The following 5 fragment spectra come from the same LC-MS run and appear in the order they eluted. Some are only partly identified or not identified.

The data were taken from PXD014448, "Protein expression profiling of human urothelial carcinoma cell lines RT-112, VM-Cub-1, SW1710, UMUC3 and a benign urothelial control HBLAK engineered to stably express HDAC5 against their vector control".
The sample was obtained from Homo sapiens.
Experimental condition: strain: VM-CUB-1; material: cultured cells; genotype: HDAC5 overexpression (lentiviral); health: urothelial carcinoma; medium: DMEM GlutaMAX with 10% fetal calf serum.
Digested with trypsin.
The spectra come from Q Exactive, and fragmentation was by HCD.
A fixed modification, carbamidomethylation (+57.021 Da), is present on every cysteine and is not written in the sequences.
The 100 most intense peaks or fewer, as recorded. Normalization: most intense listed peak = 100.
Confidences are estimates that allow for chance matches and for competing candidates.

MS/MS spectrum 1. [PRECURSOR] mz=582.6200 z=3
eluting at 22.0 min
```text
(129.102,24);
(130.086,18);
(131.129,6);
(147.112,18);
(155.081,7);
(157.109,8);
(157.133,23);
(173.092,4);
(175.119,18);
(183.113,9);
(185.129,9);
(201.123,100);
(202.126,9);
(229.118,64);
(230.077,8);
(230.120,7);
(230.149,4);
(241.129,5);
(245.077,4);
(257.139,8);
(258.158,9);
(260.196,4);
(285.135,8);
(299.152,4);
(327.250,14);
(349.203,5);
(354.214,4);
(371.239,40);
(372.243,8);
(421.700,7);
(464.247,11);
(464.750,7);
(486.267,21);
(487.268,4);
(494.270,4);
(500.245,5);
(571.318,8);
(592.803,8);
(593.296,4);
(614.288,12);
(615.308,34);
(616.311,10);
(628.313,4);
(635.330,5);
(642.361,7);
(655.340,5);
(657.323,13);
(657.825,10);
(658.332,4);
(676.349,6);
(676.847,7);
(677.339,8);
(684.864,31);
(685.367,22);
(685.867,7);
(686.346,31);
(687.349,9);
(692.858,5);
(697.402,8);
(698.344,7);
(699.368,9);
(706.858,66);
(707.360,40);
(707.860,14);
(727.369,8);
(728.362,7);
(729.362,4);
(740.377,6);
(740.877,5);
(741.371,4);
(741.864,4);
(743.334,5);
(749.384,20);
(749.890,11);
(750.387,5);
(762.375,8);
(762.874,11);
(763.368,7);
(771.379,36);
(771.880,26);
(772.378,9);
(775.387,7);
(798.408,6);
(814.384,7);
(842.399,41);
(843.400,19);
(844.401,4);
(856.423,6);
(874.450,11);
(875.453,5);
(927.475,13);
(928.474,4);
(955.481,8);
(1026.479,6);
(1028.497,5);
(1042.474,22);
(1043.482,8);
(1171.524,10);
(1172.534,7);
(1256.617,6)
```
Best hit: LQEELNTTDLYSYR at M+1, 30%
Ions assigned: 157.109 [y1-H2O], 175.119 [y1], 500.245 [b4], 699.368 [a6], 727.369 [b6], 743.334 [y12-H2O^2+], 1026.479 [b9-H2O]

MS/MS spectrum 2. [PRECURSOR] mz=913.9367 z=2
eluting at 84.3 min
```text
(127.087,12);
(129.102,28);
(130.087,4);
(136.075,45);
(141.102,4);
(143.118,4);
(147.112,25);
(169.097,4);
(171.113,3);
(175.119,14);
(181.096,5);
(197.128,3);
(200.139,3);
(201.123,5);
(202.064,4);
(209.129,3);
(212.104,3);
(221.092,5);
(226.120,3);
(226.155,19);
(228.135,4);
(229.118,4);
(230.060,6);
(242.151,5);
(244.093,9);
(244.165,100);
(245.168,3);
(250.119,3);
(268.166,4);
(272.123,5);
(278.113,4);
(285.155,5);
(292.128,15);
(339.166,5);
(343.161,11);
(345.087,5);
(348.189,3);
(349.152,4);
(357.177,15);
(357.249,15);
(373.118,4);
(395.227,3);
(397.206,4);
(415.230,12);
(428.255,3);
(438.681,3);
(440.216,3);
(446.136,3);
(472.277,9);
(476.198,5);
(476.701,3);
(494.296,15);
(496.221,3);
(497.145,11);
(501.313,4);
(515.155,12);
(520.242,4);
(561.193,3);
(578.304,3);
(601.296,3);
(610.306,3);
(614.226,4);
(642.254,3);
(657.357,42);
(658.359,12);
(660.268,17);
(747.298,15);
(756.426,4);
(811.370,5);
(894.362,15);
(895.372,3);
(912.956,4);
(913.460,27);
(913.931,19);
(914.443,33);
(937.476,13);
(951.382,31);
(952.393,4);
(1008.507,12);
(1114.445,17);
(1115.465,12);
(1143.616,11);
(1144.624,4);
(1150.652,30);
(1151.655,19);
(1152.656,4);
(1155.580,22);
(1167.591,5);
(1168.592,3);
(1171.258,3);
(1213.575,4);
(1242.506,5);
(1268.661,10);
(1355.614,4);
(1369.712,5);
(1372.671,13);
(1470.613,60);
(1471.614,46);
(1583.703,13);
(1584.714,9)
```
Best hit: M[+15.9949]QD[-18.0106]TSVSFGYQLDLPK, 60% / M[+15.9949]QDT[-18.0106]SVSFGYQLDLPK, 10% / M[+15.9949]QDTS[-18.0106]VSFGYQLDLPK, 10%
Positional isomers that this scan does not fully resolve.
Ions assigned for the leading candidate: 129.102 [y1-H2O], 130.087 [y1-NH3], 136.075 [immonium Y], 147.112 [y1], 201.123 [int. LD-CO], 212.104 [b2-CH4SO], 221.092 [int. GY], 226.155 [y2-H2O], 229.118 [int. LD], 242.151 [int. QL], 244.165 [y2], 245.168 [y2 13C], 292.128 [int. YQ], 349.152 [int. GYQ], 357.177 [int. QLD], 357.249 [y3], 373.118 [b3], 472.277 [y4], 496.221 [int. FGYQ], 520.242 [int. YQLD], 561.193 [b5], 642.254 [b6-H2O], 660.268 [b6], 747.298 [b7], 894.362 [b8], 895.372 [b8 13C], 913.931 [precursor^2+], 951.382 [b9], 952.393 [b9 13C], 1114.445 [b10], 1167.591 [y10], 1168.592 [y10 13C], 1242.506 [b11], 1470.613 [b13], 1471.614 [b13 13C], 1583.703 [b14], 1584.714 [b14 13C]

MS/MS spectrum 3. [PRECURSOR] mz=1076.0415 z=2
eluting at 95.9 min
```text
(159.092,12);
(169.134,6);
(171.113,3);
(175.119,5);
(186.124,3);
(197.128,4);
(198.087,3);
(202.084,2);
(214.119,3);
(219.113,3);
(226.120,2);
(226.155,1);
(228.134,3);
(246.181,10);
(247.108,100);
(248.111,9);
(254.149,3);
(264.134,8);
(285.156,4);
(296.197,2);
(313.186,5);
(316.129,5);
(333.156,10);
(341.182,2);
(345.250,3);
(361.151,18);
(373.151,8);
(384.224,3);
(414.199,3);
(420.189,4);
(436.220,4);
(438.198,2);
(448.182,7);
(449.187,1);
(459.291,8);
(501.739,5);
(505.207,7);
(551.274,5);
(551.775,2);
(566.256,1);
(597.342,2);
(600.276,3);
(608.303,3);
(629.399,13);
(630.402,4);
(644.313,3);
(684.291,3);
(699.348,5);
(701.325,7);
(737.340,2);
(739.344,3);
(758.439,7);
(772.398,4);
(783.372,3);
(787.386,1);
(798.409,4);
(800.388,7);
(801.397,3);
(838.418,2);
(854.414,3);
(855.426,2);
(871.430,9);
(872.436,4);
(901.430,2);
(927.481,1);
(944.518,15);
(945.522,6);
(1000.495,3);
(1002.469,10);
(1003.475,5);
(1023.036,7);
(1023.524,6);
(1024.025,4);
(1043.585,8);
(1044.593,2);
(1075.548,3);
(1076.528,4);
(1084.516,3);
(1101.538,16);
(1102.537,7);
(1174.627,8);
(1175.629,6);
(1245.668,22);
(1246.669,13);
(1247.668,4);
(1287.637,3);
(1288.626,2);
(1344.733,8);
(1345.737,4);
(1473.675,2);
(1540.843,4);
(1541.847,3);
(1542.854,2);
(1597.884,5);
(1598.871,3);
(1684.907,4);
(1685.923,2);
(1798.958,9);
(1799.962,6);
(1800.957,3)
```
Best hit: QVGEVKFVRMAGDETQ[+0.9840]PTR at M+2, 25% / QVGEVKFVRMAGDETQPTR at M+3, 10%
Either deamidation, or the instrument picked a heavier isotope.
Ions assigned for the leading candidate: 175.119 [y1], 228.134 [b2], 285.156 [b3], 414.199 [b4], 1174.627 [b10], 1175.629 [b10 13C], 1245.668 [b11], 1246.669 [b11 13C], 1247.668 [b11 13C2]

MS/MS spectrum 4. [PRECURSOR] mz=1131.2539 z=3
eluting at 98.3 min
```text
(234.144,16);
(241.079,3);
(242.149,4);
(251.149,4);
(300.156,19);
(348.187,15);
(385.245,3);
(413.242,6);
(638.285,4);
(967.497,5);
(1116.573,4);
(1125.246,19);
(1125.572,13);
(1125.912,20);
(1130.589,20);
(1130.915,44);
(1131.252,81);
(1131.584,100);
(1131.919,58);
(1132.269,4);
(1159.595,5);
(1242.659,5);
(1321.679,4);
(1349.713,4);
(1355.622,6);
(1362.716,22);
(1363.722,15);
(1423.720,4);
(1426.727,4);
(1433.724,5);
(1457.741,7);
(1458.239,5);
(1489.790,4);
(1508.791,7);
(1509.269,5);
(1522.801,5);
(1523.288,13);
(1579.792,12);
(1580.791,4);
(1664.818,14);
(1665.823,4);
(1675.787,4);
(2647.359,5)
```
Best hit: GIEILTDMSRPVELSDRETLLN[+0.9840]SATTSLNSK, 35%
Ions assigned: 234.144 [y2], 300.156 [b3], 348.187 [y3], 385.245 [a4], 413.242 [b4], 967.497 [y18-NH3^2+], 1116.573 [b10], 1125.246 [precursor-H2O^3+], 1125.572 [precursor-H2O^3+ 13C], 1125.912 [precursor-H2O^3+ 13C2], 1131.252 [precursor^3+], 1131.584 [precursor^3+ 13C], 1131.919 [precursor^3+ 13C2], 1242.659 [b22^2+], 1321.679 [b24^2+], 1423.720 [b13-H2O], 1433.724 [y26^2+], 1457.741 [b27-NH3^2+], 1458.239 [b27-NH3^2+ 13C], 1522.801 [b28^2+], 1579.792 [b29^2+]

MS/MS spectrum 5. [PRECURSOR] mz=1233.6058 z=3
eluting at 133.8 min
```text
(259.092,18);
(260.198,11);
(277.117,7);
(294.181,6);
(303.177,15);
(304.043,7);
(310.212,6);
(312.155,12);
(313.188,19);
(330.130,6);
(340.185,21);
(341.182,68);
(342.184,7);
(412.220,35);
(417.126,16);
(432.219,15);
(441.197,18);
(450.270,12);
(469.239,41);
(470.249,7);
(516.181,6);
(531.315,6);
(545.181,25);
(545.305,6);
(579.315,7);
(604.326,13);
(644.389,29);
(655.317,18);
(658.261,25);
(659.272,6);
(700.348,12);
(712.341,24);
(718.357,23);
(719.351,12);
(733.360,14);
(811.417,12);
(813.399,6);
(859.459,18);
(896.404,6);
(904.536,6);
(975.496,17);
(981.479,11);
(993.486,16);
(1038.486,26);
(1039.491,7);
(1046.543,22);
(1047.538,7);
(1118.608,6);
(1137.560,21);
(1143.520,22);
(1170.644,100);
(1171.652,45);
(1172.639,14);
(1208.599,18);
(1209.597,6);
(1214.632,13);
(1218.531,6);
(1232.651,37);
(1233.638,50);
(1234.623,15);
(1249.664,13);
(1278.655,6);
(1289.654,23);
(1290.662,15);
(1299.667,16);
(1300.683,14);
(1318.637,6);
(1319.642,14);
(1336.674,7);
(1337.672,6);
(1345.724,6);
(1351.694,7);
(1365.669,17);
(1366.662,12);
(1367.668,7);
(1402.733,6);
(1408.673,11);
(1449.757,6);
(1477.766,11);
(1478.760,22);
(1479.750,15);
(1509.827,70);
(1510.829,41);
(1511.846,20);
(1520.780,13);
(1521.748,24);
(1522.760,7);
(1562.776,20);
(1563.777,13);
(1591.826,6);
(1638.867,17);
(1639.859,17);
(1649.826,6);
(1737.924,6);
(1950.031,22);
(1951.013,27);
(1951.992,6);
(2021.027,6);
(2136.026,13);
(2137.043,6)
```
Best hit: YWGTPIPLWVSDDFEEVVCIGSVAELEELSGAK at M+3, 90%
Modifications: only the fixed ones
Monoisotopic mass: 3694.7753 Da
Ions assigned: 604.326 [y6], 700.348 [b6-H2O], 718.357 [b6], 733.360 [y7], 975.496 [y9], 1046.543 [y10], 1047.538 [y10 13C], 1214.632 [y12-H2O], 1289.654 [y13], 1290.662 [y13 13C], 1402.733 [y14], 1562.776 [y15], 1563.777 [y15 13C]